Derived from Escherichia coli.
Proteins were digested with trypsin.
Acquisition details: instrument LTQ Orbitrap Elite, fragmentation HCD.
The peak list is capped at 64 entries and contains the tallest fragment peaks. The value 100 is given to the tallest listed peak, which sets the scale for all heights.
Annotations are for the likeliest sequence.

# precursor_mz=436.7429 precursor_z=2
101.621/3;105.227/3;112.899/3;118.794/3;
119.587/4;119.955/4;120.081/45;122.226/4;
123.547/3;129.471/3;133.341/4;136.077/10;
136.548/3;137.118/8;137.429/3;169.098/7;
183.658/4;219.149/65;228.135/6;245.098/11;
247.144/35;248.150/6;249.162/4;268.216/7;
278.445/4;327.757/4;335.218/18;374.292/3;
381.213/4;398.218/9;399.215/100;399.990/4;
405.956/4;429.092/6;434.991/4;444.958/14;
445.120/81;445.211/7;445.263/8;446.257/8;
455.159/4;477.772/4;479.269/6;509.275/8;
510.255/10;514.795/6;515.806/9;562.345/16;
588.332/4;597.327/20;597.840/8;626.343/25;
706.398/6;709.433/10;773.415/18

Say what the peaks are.
y3 399.215; y5 626.343; y6 773.415; b2 247.144; y1-H2O 137.118; y3-CH4SO 335.218; y4-NH3 510.255; y5-CH4SO 562.345; a2 219.149; internal-VQ 228.135; internal-PM(+15.99) 245.098; Imm-F 120.081

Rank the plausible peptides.
VFVQPM(+15.99)K(+8.01)
Certainty: 85%

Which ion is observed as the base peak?
m/z 399.215 is assigned as y3, that is, the last 3 residues (PMK), charge 1+.

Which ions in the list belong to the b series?
b2.

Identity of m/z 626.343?
At m/z 626.343: y5, corresponding to the last 5 residues (VQPMK), charge 1+.

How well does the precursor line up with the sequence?
Theory gives m/z 436.7431; the error is then -0.5 ppm.